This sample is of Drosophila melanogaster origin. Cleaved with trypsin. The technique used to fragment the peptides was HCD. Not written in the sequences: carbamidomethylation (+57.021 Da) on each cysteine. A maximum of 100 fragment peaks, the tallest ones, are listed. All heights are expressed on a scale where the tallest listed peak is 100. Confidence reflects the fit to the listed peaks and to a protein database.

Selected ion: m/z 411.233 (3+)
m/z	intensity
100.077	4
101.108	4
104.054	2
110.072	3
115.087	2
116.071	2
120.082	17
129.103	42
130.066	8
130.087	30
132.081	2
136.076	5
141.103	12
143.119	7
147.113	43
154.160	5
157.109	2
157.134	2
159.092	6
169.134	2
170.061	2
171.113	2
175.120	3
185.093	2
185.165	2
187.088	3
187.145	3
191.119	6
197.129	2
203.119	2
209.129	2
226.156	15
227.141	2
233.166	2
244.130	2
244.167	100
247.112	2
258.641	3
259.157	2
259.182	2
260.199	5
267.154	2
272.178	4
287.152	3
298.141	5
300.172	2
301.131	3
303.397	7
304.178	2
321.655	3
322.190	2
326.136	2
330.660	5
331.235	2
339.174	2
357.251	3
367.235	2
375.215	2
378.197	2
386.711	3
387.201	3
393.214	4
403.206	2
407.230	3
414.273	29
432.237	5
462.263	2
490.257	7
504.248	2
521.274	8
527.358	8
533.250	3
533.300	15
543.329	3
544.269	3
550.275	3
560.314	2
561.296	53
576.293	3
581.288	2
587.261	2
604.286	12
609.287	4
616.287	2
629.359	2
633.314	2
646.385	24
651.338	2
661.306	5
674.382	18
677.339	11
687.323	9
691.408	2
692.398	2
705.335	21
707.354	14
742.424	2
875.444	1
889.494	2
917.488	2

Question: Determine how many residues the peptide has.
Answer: Peptide length = 11 residues.

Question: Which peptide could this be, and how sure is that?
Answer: AFRDNTLGLPK (99%)

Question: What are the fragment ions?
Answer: 101.11: Imm-K | 120.08: Imm-F | 129.10: y1-H2O | 130.09: y1-NH3 | 147.11: y1 | 191.12: a2 | 226.16: y2-H2O | 227.14: y2-NH3 | 244.17: y2 | 357.25: y3 | 375.22: b3 | 414.27: y4 | 527.36: y5 | 533.25: FRDN internal | 576.29: a5 | 587.26: b5-NH3 | 604.29: b5 | 677.34: a6 | 687.32: b6-H2O | 705.34: b6 | 875.44: b8

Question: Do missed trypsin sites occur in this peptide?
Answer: 1 missed, following R3.

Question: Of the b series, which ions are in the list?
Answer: b3, b5, b6 and b8.